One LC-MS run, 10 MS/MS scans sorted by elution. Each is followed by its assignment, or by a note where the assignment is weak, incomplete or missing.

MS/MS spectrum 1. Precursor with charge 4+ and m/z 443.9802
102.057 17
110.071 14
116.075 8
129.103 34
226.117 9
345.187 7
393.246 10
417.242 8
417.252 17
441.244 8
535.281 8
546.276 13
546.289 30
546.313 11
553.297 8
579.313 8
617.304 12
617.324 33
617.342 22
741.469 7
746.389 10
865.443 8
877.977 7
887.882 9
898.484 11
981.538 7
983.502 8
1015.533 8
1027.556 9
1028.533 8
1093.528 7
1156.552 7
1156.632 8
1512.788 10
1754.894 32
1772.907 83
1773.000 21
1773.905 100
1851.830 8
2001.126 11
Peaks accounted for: 417.242 y3, 546.289 y4, 617.324 y5, 898.484 b7, 1156.552 b9
Top candidate: EERKRAQEEAERLE
Conf.: high, 90%
Lower-ranked matches: nothing close
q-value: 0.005

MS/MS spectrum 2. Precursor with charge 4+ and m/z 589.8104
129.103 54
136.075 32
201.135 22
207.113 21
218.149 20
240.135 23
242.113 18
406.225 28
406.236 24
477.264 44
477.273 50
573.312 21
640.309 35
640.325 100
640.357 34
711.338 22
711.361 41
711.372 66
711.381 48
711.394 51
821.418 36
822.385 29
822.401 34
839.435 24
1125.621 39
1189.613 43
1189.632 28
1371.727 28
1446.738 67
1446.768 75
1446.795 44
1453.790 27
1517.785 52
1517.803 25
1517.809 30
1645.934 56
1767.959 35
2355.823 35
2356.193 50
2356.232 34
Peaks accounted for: 129.103 y1-H2O, 136.075 Y immonium, 218.149 y2, 406.225 y4, 477.264 y5, 640.325 y6, 711.338 y15-NH3^2, 711.372 y7, 821.418 y8-H2O, 822.401 y8-NH3, 839.435 y8, 1189.613 b10, 1371.727 b12-H2O, 1446.738 b13, 1453.790 b14-CH4SO, 1517.785 b14, 2356.193 parent
Top candidate: KSRDRKM(ox)VGDVTGAQAYASTAK
Conf.: high, 90%
Lower-ranked matches: nothing close
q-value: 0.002

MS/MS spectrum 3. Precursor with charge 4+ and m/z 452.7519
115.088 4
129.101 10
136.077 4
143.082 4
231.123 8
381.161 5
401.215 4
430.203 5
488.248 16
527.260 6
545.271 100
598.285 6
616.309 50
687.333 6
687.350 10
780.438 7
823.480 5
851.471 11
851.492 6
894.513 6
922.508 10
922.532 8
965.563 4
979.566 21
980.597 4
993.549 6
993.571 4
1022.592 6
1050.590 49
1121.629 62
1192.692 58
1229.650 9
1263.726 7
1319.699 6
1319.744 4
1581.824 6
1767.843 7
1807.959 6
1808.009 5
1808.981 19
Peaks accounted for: 115.088 int(AA-CO), 143.082 int(AA), 401.215 y3, 430.203 int(GSRE), 488.248 y4, 527.260 y5-H2O, 545.271 y5, 598.285 y6-H2O, 616.309 y6, 687.350 y7, 979.566 b10, 1050.590 b11, 1121.629 b12, 1192.692 b13, 1263.726 b14
Top candidate: KPVSRPATAAAAAAGSREP
Conf.: high, 90%
Lower-ranked matches: nothing close
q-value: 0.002

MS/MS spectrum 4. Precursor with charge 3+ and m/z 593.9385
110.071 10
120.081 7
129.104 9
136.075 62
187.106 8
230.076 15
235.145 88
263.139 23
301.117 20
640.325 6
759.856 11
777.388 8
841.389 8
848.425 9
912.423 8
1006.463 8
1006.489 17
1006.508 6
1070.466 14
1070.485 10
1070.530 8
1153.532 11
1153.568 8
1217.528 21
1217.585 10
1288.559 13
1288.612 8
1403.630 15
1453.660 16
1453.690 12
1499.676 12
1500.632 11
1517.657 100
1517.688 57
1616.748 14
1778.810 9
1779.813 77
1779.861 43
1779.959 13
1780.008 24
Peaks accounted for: 110.071 H immonium, 120.081 F immonium, 136.075 Y immonium, 235.145 a2, 263.139 b2, 301.117 int(NDA), 640.325 y6-CH4SO, 841.389 y7, 848.425 y8-CH4SO, 912.423 y8, 1006.489 y10-CH4SO, 1070.485 y10, 1217.528 y11, 1288.612 y12, 1403.630 y13, 1453.660 y14-CH4SO, 1499.676 y14-H2O, 1500.632 y14-NH3, 1517.657 y14, 1616.748 y15, 1779.813 parent
Top candidate: YVNDAFGTAHRAHSSM(ox)
Conf.: moderate, 80%
Lower-ranked matches: another sequence or form - very low, 20%

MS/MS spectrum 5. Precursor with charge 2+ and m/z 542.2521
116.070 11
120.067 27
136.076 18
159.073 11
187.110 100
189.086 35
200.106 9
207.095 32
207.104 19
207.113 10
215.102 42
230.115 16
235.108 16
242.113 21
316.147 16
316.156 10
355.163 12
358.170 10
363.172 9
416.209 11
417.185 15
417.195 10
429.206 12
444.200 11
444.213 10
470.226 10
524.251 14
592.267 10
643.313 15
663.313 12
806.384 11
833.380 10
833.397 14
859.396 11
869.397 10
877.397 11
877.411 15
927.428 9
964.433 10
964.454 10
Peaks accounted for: 120.067 y1, 136.076 Y immonium, 187.110 a2, 189.086 y2-H2O, 207.095 y2, 207.113 int(AY-CO), 215.102 b2, 230.115 int(TGA), 235.108 int(AY), 316.147 b3, 355.163 b4-H2O, 358.170 int(TGAQ), 444.213 b5, 643.313 b7, 806.384 b8, 859.396 b9-H2O, 869.397 y9, 877.411 b9, 964.433 b10
Top candidate: DVTGAQAYAST
Conf.: high, 95%
Lower-ranked matches: nothing close
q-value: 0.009

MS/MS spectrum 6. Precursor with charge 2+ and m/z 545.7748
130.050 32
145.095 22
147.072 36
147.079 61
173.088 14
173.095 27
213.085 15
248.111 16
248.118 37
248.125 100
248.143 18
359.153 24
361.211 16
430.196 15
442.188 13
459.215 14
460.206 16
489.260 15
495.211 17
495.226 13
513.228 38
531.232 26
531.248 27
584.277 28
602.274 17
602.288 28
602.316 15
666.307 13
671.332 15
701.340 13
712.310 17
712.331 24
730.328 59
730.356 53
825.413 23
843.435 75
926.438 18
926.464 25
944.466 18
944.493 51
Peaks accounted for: 130.050 y1-NH3, 145.095 a2, 147.079 y1, 173.095 b2, 248.125 y2, 359.153 b4, 361.211 y3, 442.188 b5-H2O, 460.206 b5, 489.260 y4, 513.228 b6-H2O, 531.248 b6, 584.277 b7-H2O, 602.274 b7, 712.331 b8-H2O, 730.328 b8, 825.413 b9-H2O, 843.435 b9, 926.464 b10-H2O, 944.466 b10
Top candidate: TAADTAAQITQ
Conf.: very high, 98%
Lower-ranked matches: nothing close
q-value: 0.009

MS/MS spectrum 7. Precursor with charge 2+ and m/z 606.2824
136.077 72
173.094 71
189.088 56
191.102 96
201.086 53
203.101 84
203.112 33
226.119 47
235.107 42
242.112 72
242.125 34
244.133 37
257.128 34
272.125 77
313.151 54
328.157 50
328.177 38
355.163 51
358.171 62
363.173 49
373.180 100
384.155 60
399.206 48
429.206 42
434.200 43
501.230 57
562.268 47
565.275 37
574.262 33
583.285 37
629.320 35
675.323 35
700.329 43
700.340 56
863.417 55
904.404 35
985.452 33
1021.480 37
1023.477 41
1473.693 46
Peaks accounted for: 136.077 Y immonium, 173.094 y2-H2O, 191.102 y2, 244.133 a3, 272.125 b3, 355.163 b4-H2O, 358.171 int(TGAQ), 434.200 int(AQAY), 501.230 b6, 700.329 b8, 1021.480 y11-H2O
Top candidate: GDVTGAQAYASTA
Conf.: high, 90%
Lower-ranked matches: nothing close
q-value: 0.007

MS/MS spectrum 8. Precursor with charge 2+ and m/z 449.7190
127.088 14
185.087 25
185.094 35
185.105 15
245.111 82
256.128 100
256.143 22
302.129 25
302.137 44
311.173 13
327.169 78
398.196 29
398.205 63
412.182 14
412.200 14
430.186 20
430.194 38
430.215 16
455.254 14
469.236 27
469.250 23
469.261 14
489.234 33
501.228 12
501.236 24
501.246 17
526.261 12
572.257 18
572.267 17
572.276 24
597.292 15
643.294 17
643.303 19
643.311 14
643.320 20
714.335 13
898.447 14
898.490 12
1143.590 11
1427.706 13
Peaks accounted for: 185.094 b2, 245.111 y2, 256.128 b3, 302.137 y3, 327.169 b4, 398.205 b5, 412.182 y5-H2O, 430.194 y5, 469.236 b6, 501.228 y6, 526.261 b7, 572.267 y7, 597.292 b8, 643.303 y8, 714.335 y9
Top candidate: (ac)-AAAAAAGAGPE
Conf.: very high, 98%
Lower-ranked matches: nothing close
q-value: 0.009

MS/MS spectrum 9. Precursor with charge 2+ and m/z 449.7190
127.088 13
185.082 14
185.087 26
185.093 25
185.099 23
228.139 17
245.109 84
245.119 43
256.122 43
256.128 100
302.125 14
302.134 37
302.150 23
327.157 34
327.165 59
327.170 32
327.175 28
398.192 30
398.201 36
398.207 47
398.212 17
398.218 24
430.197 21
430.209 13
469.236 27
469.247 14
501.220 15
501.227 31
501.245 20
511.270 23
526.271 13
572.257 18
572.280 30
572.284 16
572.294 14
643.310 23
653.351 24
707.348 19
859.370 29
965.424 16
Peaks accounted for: 185.093 b2, 245.109 y2, 256.128 b3, 302.134 y3, 327.165 b4, 398.201 b5, 430.197 y5, 469.236 b6, 501.227 y6, 526.271 b7, 572.257 y7, 643.310 y8
Top candidate: (ac)-AAAAAAGAGPE
Conf.: very high, 98%
Lower-ranked matches: nothing close
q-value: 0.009

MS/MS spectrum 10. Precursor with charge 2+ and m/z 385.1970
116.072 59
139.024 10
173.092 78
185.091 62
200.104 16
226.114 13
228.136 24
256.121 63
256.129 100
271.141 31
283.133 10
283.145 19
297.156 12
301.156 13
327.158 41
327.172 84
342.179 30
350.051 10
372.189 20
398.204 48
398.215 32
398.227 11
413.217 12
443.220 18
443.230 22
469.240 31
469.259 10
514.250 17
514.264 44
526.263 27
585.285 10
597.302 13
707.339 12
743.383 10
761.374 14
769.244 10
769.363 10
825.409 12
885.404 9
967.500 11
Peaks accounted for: 116.072 y1, 173.092 y2, 185.091 b2, 200.104 int(AAG), 228.136 a3, 256.129 b3, 271.141 int(AAAG), 301.156 y4, 327.172 b4, 372.189 y5, 398.204 b5, 443.220 y6, 469.240 b6, 514.264 y7, 526.263 b7, 597.302 b8
Top candidate: (ac)-AAAAAAGAGP
Conf.: very high, 98%
Lower-ranked matches: nothing close
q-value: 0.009

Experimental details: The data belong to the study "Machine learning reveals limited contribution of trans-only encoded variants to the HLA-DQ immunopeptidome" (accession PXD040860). Organism(s): Homo sapiens. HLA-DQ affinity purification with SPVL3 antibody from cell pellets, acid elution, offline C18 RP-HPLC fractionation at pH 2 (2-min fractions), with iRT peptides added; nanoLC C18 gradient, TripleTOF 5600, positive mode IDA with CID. Sample conditions: run type: fraction series; strain: IHW09090; material: HLA-homozygous B lymphoblastoid cells; medium: RPMI with 15% fetal bovine serum and sodium pyruvate; extract: HLA-DQ-bound peptides (SPVL3 antibody affinity eluate); fraction: RP-HPLC fraction 16. The peptides were measured without protease digestion. Recorded on TripleTOF 5600.